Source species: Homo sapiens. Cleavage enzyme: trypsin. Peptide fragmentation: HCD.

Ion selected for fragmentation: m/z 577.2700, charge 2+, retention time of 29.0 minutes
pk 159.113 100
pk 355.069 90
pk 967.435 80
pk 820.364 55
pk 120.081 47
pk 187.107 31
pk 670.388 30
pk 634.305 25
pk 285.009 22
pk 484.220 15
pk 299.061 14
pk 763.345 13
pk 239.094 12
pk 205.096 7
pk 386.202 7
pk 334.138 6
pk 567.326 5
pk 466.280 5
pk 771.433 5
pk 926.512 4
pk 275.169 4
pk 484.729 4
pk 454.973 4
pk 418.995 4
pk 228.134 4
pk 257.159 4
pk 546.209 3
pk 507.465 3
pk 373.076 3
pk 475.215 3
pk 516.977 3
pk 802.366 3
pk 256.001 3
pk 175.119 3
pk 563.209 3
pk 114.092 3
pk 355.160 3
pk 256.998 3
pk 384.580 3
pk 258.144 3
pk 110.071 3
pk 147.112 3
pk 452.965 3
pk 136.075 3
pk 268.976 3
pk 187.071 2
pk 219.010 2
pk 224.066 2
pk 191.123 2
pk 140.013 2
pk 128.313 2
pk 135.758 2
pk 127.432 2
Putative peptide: SVFGETEEQK 99%
Elemental formula: C49H76N12O20
Error: -3.8 ppm
Bonds covered: 6 of 9
Protein's organism: Homo sapiens
Order not shown by the fragments: S1-V2, T6-E8
Fragment assignments: y1+ (147.112); y2+ (275.169); y5+ (634.305); y6+ (763.345); y7+ (820.364); y8+ (967.435); y8++ (484.220); b2+ (187.107); y2-H2O+ (257.159); y2-NH3+ (258.144); y3-H2O+ (386.202); y8-H2O++ (475.215); a2+ (159.113); int. GE (187.071); int. FG (205.096); int. FGE (334.138); F immonium (120.081)